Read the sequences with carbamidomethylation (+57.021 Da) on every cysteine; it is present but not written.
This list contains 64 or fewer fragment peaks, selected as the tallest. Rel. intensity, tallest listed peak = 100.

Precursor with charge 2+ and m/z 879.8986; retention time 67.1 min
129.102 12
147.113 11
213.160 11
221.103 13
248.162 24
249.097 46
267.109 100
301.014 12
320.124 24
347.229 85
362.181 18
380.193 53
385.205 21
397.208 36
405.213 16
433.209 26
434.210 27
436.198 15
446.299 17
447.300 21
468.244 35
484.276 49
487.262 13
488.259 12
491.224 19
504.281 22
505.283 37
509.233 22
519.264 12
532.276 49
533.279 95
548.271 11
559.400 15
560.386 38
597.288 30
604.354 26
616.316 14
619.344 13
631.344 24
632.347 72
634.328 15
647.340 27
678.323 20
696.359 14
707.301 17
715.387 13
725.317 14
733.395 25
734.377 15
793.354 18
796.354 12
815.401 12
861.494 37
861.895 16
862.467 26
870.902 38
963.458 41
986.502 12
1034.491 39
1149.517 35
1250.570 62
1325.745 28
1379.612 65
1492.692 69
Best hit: EHLETDAGLDEICTR (prob. 0.99)
Theoretical neutral mass: 1757.7890 Da
Residues the ladder does not order: E1-H2, G8-L9, E11-I12, C13-R15
Marked peaks: 436.198 is y3 | 678.323 is y5 | 793.354 is y6 | 963.458 is y8 | 1034.491 is y9 | 1149.517 is y10 | 1250.570 is y11 | 1379.612 is y12 | 1492.692 is y13 | 267.109 is b2 | 380.193 is b3 | 509.233 is b4 | 725.317 is b6 | 796.354 is b7 | 249.097 is b2-H2O | 362.181 is b3-H2O | 491.224 is b4-H2O | 707.301 is b6-H2O | 870.902 is precursor-H2O++

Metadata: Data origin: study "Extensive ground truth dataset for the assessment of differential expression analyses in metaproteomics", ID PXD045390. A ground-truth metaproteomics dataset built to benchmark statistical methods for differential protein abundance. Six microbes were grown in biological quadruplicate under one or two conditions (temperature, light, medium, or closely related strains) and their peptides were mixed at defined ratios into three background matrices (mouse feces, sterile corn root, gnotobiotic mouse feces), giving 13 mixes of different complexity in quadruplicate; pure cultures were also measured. Proteolysis: trypsin. Measured on Orbitrap Exploris 480 (HCD).